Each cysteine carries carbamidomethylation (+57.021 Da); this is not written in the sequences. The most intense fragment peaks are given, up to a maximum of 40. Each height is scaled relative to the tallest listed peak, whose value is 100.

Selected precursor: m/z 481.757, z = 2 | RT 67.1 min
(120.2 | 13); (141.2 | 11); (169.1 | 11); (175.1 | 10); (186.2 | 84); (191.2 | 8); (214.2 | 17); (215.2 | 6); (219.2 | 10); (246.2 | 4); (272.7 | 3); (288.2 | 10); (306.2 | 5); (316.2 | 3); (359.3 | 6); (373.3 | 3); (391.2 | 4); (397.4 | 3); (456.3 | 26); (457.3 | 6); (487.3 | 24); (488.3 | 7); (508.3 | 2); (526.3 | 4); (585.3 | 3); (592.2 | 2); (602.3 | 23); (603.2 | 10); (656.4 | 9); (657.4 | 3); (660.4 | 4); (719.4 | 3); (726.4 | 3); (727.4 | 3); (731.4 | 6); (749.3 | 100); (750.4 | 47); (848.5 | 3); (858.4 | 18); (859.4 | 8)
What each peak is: 749.3 [y6] | 186.2 [a2] | 750.4 [y6 13C] | 487.3 [y4] | 602.3 [y5] | 214.2 [b2] | 120.2 [imm(F)] | 603.2 [y5 13C] | 175.1 [y1] | 488.3 [y4 13C] | 731.4 [y6-H2O] | 359.3 [y3] | 246.2 [y2] | 848.5 [y7] | 585.3 [y5-NH3]
Likeliest peptide: NVFDQLAR (0.99)
Molecular formula: C42H67N13O13; Monoisotopic mass: 961.4981 Da; Share of listed intensity explained: 68%; Bond coverage: 7 of 7; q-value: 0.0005; Source protein: DNA replication licensing factor MCM3 (mcm3, Q5RIC5); Residues: 293-300; Neutral mass: 961.499 Da; Order taken from the database: none

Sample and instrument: This sample is of Danio rerio origin. Experimental condition: material: extracellular vesicles. The protease used was trypsin. Peptides were fragmented with HCD and the spectra were recorded on LTQ Orbitrap. Expect fragment mass errors of up to 0.5 m/z.